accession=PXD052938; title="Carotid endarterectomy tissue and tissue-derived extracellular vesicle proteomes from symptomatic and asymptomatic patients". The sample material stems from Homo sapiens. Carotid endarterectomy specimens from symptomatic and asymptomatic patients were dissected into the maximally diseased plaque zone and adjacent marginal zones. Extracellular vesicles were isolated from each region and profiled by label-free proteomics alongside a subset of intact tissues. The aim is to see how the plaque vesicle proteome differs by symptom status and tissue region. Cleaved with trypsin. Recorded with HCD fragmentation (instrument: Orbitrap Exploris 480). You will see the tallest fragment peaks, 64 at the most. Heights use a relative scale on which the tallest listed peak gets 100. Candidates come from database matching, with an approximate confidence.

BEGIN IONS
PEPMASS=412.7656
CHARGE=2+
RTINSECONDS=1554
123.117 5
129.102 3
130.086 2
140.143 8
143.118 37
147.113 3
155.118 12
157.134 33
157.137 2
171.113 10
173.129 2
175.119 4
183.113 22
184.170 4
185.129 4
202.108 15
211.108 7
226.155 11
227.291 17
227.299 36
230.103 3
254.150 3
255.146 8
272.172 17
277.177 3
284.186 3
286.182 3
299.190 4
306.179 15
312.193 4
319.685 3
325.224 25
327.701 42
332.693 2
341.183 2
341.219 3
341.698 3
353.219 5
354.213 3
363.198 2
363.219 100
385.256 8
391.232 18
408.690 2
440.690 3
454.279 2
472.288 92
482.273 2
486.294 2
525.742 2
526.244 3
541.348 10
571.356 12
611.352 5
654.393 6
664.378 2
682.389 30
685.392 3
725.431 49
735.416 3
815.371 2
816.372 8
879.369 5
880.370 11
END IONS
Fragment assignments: y1 = 147.113; y4 = 486.294; y1-H2O = 129.102; y1-NH3 = 130.086; y5-NH3++ = 299.190
Call: LPKPLEK
Confidence: 0.40
Also possible: none found
Measured neutral mass: 823.517 Da